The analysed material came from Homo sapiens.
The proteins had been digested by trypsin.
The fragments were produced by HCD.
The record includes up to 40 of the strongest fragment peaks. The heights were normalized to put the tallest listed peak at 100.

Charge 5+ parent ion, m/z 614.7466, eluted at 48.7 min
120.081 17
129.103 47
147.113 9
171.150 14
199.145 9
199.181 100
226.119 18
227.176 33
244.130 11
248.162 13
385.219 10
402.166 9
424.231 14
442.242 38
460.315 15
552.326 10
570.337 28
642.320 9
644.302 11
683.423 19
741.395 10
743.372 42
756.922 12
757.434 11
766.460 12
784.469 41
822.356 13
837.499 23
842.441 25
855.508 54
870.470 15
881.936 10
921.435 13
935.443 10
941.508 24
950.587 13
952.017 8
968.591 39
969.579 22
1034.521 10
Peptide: ILTGGADKNVVVFDKSSEQILATLKGHTK
Probability correct: 0.90
Chemical formula: C136H229N37O43
Monoisotopic mass: 3068.6870 Da
Intensity explained: 70%
Protein match: Pre-mRNA-processing factor 19 (PRPF19, Q9UMS4)
Ion assignments:
120.08  imm F
129.10  y1-H2O
147.11  y1
171.15  internal VV-CO
199.15  internal VV
199.18  a2
227.18  b2
244.13  internal DK
248.16  y2
385.22  y3
424.23  y4-H2O
442.24  y4
552.33  y5-H2O
570.34  y5
683.42  y6
756.92  y14++
766.46  y7-H2O
784.47  y7
837.50  y8-H2O
855.51  y8
870.47  b9
950.59  y9-H2O
952.02  y17++
968.59  y9